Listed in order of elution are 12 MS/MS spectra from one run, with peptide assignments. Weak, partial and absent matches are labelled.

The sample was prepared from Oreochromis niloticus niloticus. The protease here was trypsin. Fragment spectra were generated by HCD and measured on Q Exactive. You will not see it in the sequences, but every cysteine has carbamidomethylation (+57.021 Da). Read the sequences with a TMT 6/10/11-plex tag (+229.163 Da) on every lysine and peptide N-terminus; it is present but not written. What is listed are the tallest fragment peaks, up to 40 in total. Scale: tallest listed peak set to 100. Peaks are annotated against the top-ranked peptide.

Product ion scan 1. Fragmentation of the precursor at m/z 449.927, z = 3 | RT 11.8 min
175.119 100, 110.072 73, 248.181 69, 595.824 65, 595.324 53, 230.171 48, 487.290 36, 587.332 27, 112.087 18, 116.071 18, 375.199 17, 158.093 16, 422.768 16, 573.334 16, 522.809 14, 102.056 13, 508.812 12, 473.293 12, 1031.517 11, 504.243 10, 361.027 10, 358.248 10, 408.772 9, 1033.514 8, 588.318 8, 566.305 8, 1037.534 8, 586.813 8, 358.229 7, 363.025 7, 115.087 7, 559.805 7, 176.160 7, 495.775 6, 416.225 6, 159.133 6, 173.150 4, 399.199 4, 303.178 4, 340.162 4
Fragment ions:
175.119: y1 +R
375.199: y3 +AE
504.243: y4 +E
495.775: y6++ +KE
358.229: b1 +Q
358.248: b2++ +K
422.768: b3++ +E
487.290: b4++ +E
522.809: b5++ +A
587.332: b6++ +E
158.093: y1-NH3
102.056: E immonium
112.087: R-NH3 immonium
230.171: whole tag
Peptide call: QKEEAER (likely)
Precursor neutral mass: 1346.759 Da

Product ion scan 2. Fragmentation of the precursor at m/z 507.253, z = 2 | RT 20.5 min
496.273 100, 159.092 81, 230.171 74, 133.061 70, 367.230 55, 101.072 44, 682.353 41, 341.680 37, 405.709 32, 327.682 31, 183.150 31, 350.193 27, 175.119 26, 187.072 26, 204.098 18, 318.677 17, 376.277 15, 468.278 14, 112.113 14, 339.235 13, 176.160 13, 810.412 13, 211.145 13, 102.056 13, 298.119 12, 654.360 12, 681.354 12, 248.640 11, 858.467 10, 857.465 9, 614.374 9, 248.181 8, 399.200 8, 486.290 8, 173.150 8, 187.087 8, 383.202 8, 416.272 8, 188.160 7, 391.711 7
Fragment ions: none
Peptide call: no confident match
Precursor neutral mass: 1012.491 Da

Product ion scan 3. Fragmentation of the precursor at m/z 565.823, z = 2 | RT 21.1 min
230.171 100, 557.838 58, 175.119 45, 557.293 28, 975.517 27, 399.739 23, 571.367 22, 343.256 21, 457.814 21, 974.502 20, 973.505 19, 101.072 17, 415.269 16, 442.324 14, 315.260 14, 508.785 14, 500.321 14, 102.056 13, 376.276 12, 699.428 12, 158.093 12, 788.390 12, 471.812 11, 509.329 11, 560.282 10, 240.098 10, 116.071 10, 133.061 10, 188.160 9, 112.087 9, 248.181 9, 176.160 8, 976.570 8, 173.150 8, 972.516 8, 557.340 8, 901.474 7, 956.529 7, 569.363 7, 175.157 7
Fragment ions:
175.119: y1 +R
560.282: y4 +QQE
788.390: y6 +VE
343.256: b1 +I
442.324: b2 +V
571.367: b3 +E
699.428: b4 +Q
956.529: b6 +QE
158.093: y1-NH3
315.260: a1
101.072: Q immonium
102.056: E immonium
112.087: R-NH3 immonium
230.171: whole tag
Peptide call: IVEQQER (possible)
Precursor neutral mass: 1129.631 Da

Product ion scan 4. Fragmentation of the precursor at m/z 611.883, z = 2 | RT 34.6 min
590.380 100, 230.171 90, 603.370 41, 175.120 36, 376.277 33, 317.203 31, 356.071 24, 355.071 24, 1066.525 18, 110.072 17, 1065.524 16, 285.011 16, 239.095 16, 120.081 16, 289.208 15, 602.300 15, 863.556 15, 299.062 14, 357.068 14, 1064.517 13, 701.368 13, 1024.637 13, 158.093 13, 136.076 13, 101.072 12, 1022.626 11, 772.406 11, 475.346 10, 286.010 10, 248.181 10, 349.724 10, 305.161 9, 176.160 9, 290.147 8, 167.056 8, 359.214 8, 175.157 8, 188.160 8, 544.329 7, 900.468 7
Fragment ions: none
Peptide call: no peptide assigned
Precursor neutral mass: 1221.751 Da

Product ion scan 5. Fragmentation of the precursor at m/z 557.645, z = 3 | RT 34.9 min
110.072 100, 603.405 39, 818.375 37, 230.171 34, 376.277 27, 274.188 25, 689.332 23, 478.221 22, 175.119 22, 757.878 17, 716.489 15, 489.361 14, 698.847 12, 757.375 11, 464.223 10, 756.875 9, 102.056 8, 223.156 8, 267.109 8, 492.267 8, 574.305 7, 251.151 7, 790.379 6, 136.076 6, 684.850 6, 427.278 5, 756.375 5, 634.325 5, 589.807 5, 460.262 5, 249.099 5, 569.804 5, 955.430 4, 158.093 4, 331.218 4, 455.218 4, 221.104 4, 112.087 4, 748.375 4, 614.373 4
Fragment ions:
376.277: y1 +K
603.405: y3 +IN
716.489: y4 +L
427.278: y5++ +H
818.375: b5
955.430: b6 +H
478.221: b6++
790.379: a5
223.156: int. HL-CO
251.151: int. HL
102.056: E immonium
110.072: H immonium
230.171: whole tag
Peptide call: CAPEMHLINK (possible); TENNEHINLK picked at isotope +1 (unlikely)
More than one peptide fits the precursor and some of the fragments.
Precursor neutral mass: 1669.913 Da

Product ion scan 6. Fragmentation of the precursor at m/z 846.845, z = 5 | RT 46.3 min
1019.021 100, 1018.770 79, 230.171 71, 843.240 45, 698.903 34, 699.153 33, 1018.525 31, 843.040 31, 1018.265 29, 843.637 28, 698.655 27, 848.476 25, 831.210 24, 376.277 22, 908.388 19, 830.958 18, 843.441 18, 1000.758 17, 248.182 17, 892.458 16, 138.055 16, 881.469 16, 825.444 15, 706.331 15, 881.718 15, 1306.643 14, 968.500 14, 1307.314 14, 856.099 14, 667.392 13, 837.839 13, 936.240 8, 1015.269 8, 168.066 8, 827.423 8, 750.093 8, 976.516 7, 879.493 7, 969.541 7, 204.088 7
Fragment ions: none
Peptide call: unknown
Precursor neutral mass: 4229.189 Da

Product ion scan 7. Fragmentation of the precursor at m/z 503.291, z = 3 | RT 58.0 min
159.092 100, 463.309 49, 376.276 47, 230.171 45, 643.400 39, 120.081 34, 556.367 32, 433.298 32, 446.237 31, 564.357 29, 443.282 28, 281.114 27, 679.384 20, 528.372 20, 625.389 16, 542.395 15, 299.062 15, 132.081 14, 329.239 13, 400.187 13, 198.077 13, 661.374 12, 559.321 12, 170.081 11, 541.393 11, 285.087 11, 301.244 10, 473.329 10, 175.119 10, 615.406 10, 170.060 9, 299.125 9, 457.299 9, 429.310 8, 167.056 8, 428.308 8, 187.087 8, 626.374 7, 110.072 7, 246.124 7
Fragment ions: none
Peptide call: not identified
Precursor neutral mass: 1506.851 Da

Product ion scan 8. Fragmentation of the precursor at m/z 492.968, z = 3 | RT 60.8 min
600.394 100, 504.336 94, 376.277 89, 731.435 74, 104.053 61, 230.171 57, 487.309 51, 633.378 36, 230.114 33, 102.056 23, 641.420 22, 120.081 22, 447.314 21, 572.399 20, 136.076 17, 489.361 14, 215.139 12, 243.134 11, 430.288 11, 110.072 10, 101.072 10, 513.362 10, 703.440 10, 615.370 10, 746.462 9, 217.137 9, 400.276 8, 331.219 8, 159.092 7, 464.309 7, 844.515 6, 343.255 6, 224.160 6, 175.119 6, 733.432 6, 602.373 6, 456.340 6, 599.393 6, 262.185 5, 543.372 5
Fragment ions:
376.277: y1 +K
447.314: y2 +A
224.160: y2++
504.336: y3 +G
633.378: y4 +E
746.462: y5 +L
331.219: b1 +T
430.288: b2 +V
487.309: b3 +G
600.394: b4 +L
731.435: b5 +M
844.515: b6 +L
615.370: y4-H2O
572.399: a4
703.440: a5
215.139: int. LE-CO
243.134: int. LE
102.056: E immonium
104.053: M immonium
230.171: whole tag
Peptide call: TVGLMLEGAK (confident)
Chemical formula: C60[13C]8H119N13[15N]2O18S
Explained intensity: 77%
Bonds covered: 9 of 9
From protein: Glycerol-3-phosphate dehydrogenase, mitochondrial (GPD2, A0A669DHF4)
Precursor neutral mass: 1475.882 Da
Stretches of unproven order: none

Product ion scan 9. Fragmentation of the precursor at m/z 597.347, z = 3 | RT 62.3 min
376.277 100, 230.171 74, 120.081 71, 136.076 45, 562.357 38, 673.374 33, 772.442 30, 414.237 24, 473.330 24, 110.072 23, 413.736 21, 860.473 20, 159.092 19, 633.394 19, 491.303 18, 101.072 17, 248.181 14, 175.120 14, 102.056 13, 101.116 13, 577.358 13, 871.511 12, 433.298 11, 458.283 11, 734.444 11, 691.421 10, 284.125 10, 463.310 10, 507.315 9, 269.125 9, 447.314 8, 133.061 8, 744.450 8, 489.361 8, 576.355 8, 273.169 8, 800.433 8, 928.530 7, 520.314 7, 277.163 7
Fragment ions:
376.277: y1 +K
562.357: y2 +W
633.394: y3 +A
734.444: y4 +T
458.283: b2 +LD
673.374: b4 +NT
772.442: b5 +V
871.511: b6 +V
928.530: b7 +G
273.169: y2-NH3++
744.450: a5
414.237: int. NTVV
101.072: Q immonium
159.092: W immonium
230.171: whole tag
Peptide call: LDNTVVGQTAWK (confident)
Chemical formula: C75[13C]8H134N18[15N]2O23
Explained intensity: 50%
Bonds covered: 9 of 11
From protein: protein kinase C (PKN1, A0A669FA14)
Precursor neutral mass: 1789.019 Da
Stretches of unproven order: L1-D2, N3-T4

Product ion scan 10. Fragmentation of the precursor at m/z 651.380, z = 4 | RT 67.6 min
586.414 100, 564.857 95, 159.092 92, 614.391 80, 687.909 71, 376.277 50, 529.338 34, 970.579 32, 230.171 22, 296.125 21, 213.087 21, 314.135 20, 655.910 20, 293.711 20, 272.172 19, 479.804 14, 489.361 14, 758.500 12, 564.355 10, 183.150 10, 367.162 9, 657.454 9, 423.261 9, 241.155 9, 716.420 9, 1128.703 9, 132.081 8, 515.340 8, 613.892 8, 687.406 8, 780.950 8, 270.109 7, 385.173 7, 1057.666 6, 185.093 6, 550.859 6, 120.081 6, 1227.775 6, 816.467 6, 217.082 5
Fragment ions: none
Peptide call: no reliable match
Precursor neutral mass: 2601.491 Da

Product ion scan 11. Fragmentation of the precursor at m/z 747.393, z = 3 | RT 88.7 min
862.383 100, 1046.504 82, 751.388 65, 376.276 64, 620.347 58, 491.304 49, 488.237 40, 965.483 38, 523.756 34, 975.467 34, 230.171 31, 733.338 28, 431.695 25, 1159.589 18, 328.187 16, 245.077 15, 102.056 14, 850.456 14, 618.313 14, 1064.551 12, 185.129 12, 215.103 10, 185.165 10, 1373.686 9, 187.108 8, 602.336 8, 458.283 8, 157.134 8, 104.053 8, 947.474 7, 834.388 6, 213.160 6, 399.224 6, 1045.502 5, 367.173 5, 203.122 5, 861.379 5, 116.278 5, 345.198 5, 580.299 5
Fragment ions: none
Peptide call: unidentified
Precursor neutral mass: 2239.157 Da

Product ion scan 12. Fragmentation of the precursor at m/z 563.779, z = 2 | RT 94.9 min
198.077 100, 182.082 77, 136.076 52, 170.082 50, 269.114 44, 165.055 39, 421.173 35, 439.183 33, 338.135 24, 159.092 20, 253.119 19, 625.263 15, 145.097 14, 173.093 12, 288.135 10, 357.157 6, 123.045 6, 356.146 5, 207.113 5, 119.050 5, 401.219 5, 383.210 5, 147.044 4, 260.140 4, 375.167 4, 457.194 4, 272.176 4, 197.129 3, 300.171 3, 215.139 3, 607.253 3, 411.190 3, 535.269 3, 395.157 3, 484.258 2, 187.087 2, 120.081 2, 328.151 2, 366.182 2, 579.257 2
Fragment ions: none
Peptide call: not identified
Precursor neutral mass: 1125.543 Da